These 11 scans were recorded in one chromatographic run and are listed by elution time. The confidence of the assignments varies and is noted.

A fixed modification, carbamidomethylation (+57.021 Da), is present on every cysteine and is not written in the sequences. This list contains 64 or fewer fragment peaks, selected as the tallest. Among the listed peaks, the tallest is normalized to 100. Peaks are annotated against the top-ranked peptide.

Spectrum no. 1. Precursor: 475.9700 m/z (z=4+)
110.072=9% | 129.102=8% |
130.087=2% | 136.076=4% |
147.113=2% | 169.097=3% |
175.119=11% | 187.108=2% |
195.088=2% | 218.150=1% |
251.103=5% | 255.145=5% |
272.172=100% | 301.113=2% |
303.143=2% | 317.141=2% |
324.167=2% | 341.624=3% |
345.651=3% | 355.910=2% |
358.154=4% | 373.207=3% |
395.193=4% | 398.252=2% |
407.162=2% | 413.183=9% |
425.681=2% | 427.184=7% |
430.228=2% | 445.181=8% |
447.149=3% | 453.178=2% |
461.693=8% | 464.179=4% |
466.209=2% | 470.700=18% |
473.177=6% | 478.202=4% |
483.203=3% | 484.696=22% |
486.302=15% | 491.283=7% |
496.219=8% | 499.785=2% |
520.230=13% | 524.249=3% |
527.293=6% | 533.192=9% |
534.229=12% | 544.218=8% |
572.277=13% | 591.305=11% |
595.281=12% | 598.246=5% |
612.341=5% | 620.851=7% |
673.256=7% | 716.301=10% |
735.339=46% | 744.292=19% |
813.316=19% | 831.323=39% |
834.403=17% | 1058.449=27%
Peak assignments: 175.119: y1, 272.172: y2, 572.277: y5, 735.339: y6, 834.403: y7, 534.229: b10++, 255.145: y2-NH3, 413.183: b8-H2O++, 187.108: a2, 301.113: int GQD, 324.167: int SHV, 464.179: int YGQD, 473.177: int DYGH, 110.072: imm. H, 136.076: imm. Y
Candidate: VDYGHAEASHVYGQDPR - 90%
Modifications: none; Formula: C82H117N25O28; Backbone bonds with an ion: 5 of 16; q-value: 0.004; Observed mass: 1899.851 Da

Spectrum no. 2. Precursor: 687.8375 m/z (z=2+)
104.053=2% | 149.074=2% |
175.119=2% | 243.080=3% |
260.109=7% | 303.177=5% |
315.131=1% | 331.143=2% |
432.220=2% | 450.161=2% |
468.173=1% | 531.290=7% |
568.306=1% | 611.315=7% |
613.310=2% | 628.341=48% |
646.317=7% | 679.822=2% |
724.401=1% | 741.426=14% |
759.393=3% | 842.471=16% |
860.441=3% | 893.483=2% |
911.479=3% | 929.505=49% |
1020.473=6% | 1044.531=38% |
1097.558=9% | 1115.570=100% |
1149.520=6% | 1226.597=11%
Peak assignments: 175.119: y1, 303.177: y2, 432.220: y3, 531.290: y4, 628.341: y5, 741.426: y6, 842.471: y7, 929.505: y8, 1044.531: y9, 1115.570: y10, 260.109: b2, 331.143: b3, 611.315: y5-NH3, 724.401: y6-NH3, 1097.558: y10-H2O, 1226.597: y11-NH3, 613.310: y11-H2O++, 243.080: b2-NH3, 315.131: int QAD, 104.053: imm. M
Candidate: MQADSTLPVEQR - 99%
Modifications: none; Formula: C56H95N17O21S; Backbone bonds with an ion: 10 of 11; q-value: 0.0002; Observed mass: 1373.660 Da

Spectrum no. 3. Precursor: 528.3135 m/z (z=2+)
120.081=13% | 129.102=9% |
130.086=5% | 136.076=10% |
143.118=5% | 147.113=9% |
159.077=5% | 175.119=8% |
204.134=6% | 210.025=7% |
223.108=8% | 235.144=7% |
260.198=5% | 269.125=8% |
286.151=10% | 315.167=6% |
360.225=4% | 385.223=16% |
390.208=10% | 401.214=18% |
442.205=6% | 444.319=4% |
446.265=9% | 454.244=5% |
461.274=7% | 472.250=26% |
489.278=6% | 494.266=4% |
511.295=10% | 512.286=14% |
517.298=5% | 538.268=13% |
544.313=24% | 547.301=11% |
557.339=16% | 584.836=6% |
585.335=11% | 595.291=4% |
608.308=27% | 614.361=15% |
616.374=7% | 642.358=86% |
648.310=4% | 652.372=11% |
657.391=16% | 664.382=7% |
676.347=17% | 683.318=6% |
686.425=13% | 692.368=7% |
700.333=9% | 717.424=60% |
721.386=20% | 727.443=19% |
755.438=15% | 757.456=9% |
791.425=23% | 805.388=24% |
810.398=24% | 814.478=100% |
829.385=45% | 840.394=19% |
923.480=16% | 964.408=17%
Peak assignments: 147.113: y1, 260.198: y2, 444.319: y4, 686.425: y6, 757.456: y7, 814.478: y8, 129.102: y1-H2O, 130.086: y1-NH3, 595.291: b7-NH3
Candidate: AGLGANQAILK - 95%
Modifications: none; Formula: C46H82N14O14; Backbone bonds with an ion: 6 of 10; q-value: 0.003; Observed mass: 1054.612 Da

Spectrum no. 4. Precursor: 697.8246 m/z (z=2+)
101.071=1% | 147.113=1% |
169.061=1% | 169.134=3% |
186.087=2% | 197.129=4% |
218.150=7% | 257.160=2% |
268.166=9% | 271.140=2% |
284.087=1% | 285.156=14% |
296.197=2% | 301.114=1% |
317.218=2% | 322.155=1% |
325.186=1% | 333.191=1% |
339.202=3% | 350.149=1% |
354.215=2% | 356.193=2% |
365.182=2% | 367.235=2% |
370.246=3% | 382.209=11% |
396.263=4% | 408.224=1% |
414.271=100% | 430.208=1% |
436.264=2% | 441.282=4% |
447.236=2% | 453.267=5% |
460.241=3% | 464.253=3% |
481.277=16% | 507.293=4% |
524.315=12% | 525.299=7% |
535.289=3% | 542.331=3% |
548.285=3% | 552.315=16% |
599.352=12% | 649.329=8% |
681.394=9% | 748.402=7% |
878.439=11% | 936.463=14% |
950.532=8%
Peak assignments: 147.113: y1, 333.191: y2, 447.236: y3, 548.285: y4, 649.329: y5, 748.402: y6, 936.463: y8, 186.087: b2, 301.114: b3, 430.208: y3-NH3, 169.061: b2-NH3, 284.087: b3-NH3, 101.071: imm. Q
Candidate: GQDSAGMVTTNWK - 90%
Modifications: none; Formula: C58H91N17O21S; Backbone bonds with an ion: 9 of 12; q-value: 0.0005; Observed mass: 1393.635 Da

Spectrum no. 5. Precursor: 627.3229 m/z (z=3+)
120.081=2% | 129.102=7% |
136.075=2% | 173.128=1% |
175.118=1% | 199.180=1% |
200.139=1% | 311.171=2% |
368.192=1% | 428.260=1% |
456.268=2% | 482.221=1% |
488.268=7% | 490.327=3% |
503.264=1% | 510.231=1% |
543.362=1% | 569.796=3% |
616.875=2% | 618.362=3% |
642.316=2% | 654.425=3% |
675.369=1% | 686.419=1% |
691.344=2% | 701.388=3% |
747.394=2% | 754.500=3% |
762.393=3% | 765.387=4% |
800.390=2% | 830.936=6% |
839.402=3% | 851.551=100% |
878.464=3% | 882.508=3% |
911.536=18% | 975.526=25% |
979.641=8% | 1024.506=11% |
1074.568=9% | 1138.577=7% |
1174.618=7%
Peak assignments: 175.118: y1, 618.362: y5, 765.387: y6, 878.464: y7, 975.526: y8, 488.268: y8++, 1138.577: y9, 569.796: y9++, 762.393: y13++, 200.139: y3-NH3++, 701.388: y6-CH4SO, 747.394: y6-H2O, 456.268: y8-CH4SO++, 510.231: b6-H2O, 136.075: imm. Y
Candidate: EGGLGNLTYPLM(+15.99)SDLKR - 90%
Modifications: oxidation on M12; Formula: C81H134N22O27S; Backbone bonds with an ion: 7 of 16; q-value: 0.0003; Observed mass: 1878.947 Da

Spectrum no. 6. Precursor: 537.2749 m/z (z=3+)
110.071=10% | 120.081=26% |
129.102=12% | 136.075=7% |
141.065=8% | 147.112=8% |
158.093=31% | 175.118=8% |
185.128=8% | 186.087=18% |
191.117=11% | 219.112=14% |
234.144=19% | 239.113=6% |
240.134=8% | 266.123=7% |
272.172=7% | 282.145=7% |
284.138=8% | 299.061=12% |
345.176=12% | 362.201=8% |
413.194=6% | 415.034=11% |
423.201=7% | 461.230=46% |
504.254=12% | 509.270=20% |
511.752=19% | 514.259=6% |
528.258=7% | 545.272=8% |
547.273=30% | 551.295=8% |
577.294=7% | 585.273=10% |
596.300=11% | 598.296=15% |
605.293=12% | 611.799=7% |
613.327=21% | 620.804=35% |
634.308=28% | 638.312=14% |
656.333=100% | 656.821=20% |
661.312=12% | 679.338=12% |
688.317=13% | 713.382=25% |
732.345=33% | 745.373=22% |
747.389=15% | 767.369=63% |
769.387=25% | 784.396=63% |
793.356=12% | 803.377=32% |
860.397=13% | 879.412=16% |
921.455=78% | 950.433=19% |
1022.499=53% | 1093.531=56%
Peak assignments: 147.112: y1, 234.144: y2, 362.201: y3, 509.270: y4, 656.333: y5, 784.396: y6, 921.455: y7, 461.230: y7++, 1022.499: y8, 511.752: y8++, 1093.531: y9, 547.273: y9++, 620.804: y10++, 186.087: b2, 732.345: b13++, 129.102: y1-H2O, 345.176: y3-NH3, 767.369: y6-NH3, 611.799: y10-H2O++, 282.145: b3-NH3, 158.093: a2, 185.128: int AL, 191.117: int AF-CO, 219.112: int AF, 239.113: int TH, 266.123: int HQ, 413.194: int HQF, 423.201: int QFF, 110.071: imm. H, 120.081: imm. F
Candidate: NALAFATHQFFQSK - 99%
Modifications: none; Formula: C75H108N20O20; Backbone bonds with an ion: 11 of 13; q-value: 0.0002; Observed mass: 1608.803 Da

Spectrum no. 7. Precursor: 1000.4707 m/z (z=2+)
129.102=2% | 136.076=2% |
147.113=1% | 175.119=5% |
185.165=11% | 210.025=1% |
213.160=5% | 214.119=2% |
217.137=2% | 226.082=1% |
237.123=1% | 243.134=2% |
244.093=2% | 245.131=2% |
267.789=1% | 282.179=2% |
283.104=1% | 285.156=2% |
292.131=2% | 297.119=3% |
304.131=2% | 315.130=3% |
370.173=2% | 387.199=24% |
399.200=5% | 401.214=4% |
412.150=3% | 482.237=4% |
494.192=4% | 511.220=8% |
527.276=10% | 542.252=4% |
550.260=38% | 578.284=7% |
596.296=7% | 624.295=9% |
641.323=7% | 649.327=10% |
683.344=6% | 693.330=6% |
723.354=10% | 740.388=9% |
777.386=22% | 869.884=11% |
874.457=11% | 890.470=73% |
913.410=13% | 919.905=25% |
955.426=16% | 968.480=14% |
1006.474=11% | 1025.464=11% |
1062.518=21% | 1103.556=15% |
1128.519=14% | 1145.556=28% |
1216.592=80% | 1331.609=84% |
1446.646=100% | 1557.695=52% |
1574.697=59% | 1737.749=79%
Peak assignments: nothing assigned
Candidate: unidentified
Observed mass: 1998.927 Da

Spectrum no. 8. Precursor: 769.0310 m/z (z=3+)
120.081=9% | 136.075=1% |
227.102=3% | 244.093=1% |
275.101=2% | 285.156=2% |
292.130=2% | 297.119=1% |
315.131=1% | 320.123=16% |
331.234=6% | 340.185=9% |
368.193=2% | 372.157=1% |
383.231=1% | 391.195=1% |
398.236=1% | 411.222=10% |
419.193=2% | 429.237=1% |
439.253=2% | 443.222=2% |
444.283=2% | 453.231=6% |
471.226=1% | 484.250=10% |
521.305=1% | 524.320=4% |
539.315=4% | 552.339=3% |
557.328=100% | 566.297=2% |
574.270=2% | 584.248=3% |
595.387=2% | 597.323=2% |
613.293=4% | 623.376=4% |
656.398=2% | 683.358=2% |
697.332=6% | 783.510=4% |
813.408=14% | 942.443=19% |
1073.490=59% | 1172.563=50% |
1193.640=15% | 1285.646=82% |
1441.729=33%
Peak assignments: 484.250: y4, 613.293: y5, 813.408: y7, 942.443: y8, 1073.490: y9, 1172.563: y10, 1285.646: y11, 1441.729: y13, 320.123: b3, 419.193: b4, 292.130: a3, 391.195: a4, 244.093: int GEG, 285.156: int GAGV, 315.131: int GEGA, 120.081: imm. F
Candidate: DGFVMGEGAGVLVMESLEHAEK - 90%
Modifications: none; Formula: C99H157N25O34S2; Backbone bonds with an ion: 10 of 21; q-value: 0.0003; Observed mass: 2304.071 Da

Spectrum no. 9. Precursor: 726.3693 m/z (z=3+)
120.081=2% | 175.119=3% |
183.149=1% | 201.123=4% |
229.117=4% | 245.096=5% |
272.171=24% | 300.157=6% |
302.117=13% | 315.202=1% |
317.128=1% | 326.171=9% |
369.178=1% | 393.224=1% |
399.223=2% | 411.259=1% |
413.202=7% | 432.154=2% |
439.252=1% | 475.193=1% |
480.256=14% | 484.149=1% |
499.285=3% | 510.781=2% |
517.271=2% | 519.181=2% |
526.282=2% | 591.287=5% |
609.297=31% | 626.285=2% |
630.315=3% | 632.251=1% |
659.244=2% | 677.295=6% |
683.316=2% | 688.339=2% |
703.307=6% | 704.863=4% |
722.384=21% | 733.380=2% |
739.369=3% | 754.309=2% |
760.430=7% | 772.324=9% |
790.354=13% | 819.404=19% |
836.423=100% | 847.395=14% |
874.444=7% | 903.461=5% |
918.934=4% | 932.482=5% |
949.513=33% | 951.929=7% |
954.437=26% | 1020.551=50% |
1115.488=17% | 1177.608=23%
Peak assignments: 175.119: y1, 393.224: y3, 480.256: y4, 609.297: y5, 722.384: y6, 836.423: y7, 949.513: y8, 1177.608: y10, 475.193: b5, 703.307: b7, 1115.488: b11, 591.287: y5-H2O, 819.404: y7-NH3, 932.482: y8-NH3, 772.324: b8-H2O, 201.123: int IS, 229.117: int DI, 317.128: int MGQ, 326.171: int PID, 411.259: int ISPI, 413.202: int DISP, 432.154: int MGQD, 439.252: int PIDL, 120.081: imm. F
Candidate: ASMGQDISPIDLINIESFAR - 99%
Modifications: none; Formula: C94H153N25O32S; Backbone bonds with an ion: 11 of 19; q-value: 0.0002; Observed mass: 2176.086 Da

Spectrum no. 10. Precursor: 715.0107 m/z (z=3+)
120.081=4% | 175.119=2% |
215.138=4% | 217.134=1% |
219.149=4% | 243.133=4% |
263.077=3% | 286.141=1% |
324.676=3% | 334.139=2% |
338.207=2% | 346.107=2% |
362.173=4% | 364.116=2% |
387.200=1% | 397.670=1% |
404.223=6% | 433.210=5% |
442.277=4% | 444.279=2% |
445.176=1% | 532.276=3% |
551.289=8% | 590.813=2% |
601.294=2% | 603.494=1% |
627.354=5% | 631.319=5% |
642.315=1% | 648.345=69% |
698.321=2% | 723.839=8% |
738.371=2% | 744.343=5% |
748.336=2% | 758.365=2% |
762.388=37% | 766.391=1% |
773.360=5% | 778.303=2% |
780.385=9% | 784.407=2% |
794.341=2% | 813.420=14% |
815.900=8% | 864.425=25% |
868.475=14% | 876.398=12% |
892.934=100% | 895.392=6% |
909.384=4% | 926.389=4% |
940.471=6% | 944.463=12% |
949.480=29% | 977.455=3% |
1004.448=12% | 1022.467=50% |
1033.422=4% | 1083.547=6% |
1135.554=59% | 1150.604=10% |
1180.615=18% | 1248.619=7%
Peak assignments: 175.119: y1, 404.223: y3, 551.289: y4, 648.345: y5, 324.676: y5++, 762.388: y6, 1022.467: y8, 1135.554: y9, 1248.619: y10, 362.173: b3, 433.210: b4, 532.276: b5, 794.341: b7, 895.392: b8, 387.200: y3-NH3, 631.319: y5-NH3, 876.398: y7-NH3, 1004.448: y8-H2O, 219.149: a2, 215.138: int TL, 243.133: int LE, 286.141: int DAV, 334.139: int FDA, 346.107: int DM(+15.99)T-H2O, 364.116: int DM(+15.99)T, 120.081: imm. F
Candidate: VFDAVDM(+15.99)TLLEMNPFTQR - 99%
Modifications: oxidation on M7; Formula: C94H147N23O30S2; Backbone bonds with an ion: 12 of 17; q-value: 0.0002; Observed mass: 2142.010 Da

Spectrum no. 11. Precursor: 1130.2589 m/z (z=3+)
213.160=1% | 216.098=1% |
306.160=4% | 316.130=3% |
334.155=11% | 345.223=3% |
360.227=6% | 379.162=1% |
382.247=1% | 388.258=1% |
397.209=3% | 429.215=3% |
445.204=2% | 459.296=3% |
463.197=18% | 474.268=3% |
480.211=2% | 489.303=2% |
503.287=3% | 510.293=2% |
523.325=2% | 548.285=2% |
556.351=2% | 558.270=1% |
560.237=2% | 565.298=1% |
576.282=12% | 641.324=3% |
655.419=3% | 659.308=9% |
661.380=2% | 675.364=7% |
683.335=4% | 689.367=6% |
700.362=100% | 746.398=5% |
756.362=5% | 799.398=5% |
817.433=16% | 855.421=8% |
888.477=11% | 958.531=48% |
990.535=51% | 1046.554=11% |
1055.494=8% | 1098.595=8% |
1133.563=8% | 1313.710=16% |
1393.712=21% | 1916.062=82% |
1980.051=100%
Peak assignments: 388.258: y4, 489.303: y5, 1980.051: y20, 990.535: y20++, 334.155: b2, 463.197: b3, 576.282: b4, 689.367: b5, 1133.563: b9, 1916.062: y20-CH4SO, 958.531: y20-CH4SO++, 558.270: b4-H2O, 306.160: a2, 548.285: a4, 379.162: int NTY, 429.215: int WEL, 445.204: int QTNT, 480.211: int TNTY, 523.325: int PALGAL
Candidate: FWELLQTNTYIPALGALTGHQAVEM(+15.99)VTAGLK - 90%
Modifications: oxidation on M25; Formula: C155H242N38O45S; Backbone bonds with an ion: 8 of 30; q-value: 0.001; Observed mass: 3387.755 Da

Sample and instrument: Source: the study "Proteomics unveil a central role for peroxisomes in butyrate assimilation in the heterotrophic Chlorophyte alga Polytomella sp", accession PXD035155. Sample source (organism): Polytomella sp. SAG 198.80. The proteins were cleaved with trypsin. What were the spectra measured on? Q Exactive HF.